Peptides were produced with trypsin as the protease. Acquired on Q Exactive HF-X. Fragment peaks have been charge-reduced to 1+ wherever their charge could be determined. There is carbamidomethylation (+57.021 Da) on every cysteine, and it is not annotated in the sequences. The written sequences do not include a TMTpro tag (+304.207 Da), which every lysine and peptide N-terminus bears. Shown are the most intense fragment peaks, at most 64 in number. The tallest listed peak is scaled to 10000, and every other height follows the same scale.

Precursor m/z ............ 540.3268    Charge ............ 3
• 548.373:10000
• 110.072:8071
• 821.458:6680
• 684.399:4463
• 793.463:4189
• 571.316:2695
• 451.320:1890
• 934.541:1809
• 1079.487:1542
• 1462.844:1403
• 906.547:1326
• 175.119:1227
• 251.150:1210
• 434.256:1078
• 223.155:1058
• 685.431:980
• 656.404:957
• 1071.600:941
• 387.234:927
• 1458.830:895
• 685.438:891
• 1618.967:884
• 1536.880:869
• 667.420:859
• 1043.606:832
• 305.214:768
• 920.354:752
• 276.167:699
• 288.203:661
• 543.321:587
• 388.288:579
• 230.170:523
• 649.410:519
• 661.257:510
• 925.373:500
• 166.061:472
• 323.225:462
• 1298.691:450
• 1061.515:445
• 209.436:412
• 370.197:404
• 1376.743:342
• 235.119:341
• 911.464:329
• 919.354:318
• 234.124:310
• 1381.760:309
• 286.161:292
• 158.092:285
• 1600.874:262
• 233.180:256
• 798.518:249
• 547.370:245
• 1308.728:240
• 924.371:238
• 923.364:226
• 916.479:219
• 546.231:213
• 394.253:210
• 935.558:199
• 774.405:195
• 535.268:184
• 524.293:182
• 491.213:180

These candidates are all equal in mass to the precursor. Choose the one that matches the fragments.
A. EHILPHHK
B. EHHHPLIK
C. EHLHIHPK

The answer is C, EHLHIHPK. The counts of b and y ions that match are 6 for A, 4 for B and 11 for C.

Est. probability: 0.99
Ions assigned: 110.072 is Imm-H; 223.155 is internal-HL-CO; 235.119 is internal-HP; 251.150 is internal-HL; 286.161 is b(2)^2; 305.214 is cleaved tag; 434.256 is b(1); 451.320 is y(1); 543.321 is a(2); 548.373 is y(2); 571.316 is b(2); 656.404 is a(3); 667.420 is y(3)-H2O; 684.399 is b(3); 685.431 is y(3); 793.463 is a(4); 798.518 is y(4); 821.458 is b(4); 906.547 is a(5); 934.541 is b(5); 1043.606 is a(6); 1071.600 is b(6); 1618.967 is precursor